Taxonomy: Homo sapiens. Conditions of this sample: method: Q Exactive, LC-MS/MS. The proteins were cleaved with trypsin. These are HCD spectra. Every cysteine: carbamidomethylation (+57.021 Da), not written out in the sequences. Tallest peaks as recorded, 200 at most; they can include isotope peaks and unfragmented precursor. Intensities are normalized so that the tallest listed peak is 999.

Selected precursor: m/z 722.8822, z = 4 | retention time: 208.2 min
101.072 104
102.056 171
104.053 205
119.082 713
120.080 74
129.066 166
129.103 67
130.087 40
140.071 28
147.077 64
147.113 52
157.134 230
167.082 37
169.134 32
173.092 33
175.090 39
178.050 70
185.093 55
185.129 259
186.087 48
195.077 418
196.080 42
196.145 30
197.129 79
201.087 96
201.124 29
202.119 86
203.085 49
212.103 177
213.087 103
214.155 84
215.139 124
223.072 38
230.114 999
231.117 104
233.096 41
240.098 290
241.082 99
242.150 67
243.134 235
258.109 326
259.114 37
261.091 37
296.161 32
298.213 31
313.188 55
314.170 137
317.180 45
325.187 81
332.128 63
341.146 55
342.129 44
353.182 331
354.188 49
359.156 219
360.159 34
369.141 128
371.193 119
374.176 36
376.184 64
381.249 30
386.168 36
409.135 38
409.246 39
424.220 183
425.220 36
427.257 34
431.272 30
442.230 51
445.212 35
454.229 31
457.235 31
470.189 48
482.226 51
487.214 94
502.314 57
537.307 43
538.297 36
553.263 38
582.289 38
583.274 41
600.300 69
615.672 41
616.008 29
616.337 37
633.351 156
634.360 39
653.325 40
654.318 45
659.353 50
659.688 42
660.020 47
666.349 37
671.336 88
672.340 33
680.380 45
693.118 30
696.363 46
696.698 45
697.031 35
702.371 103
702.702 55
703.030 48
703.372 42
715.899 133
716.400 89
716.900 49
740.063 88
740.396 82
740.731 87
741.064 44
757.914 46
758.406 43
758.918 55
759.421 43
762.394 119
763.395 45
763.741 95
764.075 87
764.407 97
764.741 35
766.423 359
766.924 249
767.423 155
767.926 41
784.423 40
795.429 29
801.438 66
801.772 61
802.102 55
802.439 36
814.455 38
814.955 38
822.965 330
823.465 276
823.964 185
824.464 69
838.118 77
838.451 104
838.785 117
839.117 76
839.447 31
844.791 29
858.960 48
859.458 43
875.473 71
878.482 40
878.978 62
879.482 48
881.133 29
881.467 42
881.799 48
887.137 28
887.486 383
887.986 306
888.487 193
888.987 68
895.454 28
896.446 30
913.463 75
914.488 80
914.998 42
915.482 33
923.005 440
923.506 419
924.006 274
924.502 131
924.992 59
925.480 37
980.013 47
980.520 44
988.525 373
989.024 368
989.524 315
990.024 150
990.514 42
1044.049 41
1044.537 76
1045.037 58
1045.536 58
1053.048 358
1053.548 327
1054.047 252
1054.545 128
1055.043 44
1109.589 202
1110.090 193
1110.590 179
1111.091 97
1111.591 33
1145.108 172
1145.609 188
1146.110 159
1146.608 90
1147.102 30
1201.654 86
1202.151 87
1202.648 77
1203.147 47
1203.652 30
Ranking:
  TQEQLALEMAELTARISQLEMARQK | 99%
PTMs: none
Theoretical neutral mass: 2887.4896 Da
Precursor error: +3.5 ppm
Matched intensity: 80%
Bond coverage: 19 of 24
Protein: Moesin (MSN, P26038)
Location: 413-437
Neutral mass: 2887.500 Da
Peak identities: imm Q 101.072, imm E 102.056, imm M 104.053, y1-18 129.103, y1-17 130.087, y1 147.113, int LA-28 157.134, int TA 173.092, int MA-28 175.090, int LA 185.129, int LT-18 197.129, int AE 201.087, int IS 201.124, a2 202.119, int MA 203.085, b2-18 212.103, b2-17 213.087, int QL-28 214.155, int LT 215.139, b2 230.114, b2 isotope 231.117, int EM-28 233.096, int QE-18 240.098, int QL 242.150, int LE 243.134, int QE 258.109, int QE isotope 259.114, int EM 261.091, int ALE-18 296.161, int LAL 298.213, int QLA 313.188, int ALE 314.170, y5^2 317.180, int EMA 332.128, b3-18 341.146, b3-17 342.129, int EQL-18 353.182, int EQL-18 isotope 354.188, b3 359.156, b3 isotope 360.159, int EQL 371.193, int LEM 374.176, int QEQ 386.168, int LALE 427.257, y3 431.272, int EQLA 442.230, int ALEM 445.212, b4-17 470.189, b4 487.214, y4 502.314, b5-18 582.289, b5-17 583.274, b5 600.300, y16^3 615.672, y16^3 isotope 616.008, y16^3 2nd isotope 616.337, y5 633.351, y5 isotope 634.360, b6-18 653.325, y17^3 659.353, y17^3 isotope 659.688, y17^3 2nd isotope 660.020, b6 671.336, b6 isotope 672.340, y11^2 680.380, y18^3 702.371, y18^3 isotope 702.702, y18^3 2nd isotope 703.030, y12^2 715.899, y12^2 isotope 716.400, y12^2 2nd isotope 716.900, y19^3 740.063, y19^3 isotope 740.396, y19^3 2nd isotope 740.731, y19^3 3rd isotope 741.064, y13-17^2 757.914, y6 762.394, y6 isotope 763.395, y20^3 763.741, y20^3 isotope 764.075, y20^3 2nd isotope 764.407, y20^3 3rd isotope 764.741, y13^2 766.423, y13^2 isotope 766.924, y13^2 2nd isotope 767.423, y13^2 3rd isotope 767.926, b7 784.423, y21^3 801.438, y21^3 isotope 801.772, y21^3 2nd isotope 802.102, y21^3 3rd isotope 802.439, y14-17^2 814.455, y14-17^2 isotope 814.955, y14^2 822.965, y14^2 isotope 823.465, y14^2 2nd isotope 823.964, y14^2 3rd isotope 824.464, y7 875.473, y15-18^2 878.482, y15-17^2 878.978, y15-17^2 isotope 879.482, y23^3 887.137, y15^2 887.486, y15^2 isotope 887.986, y15^2 2nd isotope 888.487, y15^2 3rd isotope 888.987, b8-18 895.454, b8 913.463, y16-17^2 914.488, y16^2 923.005, y16^2 isotope 923.506, y16^2 2nd isotope 924.006, y16^2 3rd isotope 924.502, y17-17^2 980.013, y17-17^2 isotope 980.520, y17^2 988.525, y17^2 isotope 989.024, y17^2 2nd isotope 989.524, y17^2 3rd isotope 990.024, y18-18^2 1044.049, y18-17^2 1044.537, y18-17^2 isotope 1045.037, y18-17^2 2nd isotope 1045.536, y18^2 1053.048, y18^2 isotope 1053.548, y18^2 2nd isotope 1054.047, y18^2 3rd isotope 1054.545, y19^2 1109.589, y19^2 isotope 1110.090, y19^2 2nd isotope 1110.590, y19^2 3rd isotope 1111.091, y20^2 1145.108, y20^2 isotope 1145.609, y20^2 2nd isotope 1146.110, y20^2 3rd isotope 1146.608, y21^2 1201.654, y21^2 isotope 1202.151, y21^2 2nd isotope 1202.648, y21^2 3rd isotope 1203.147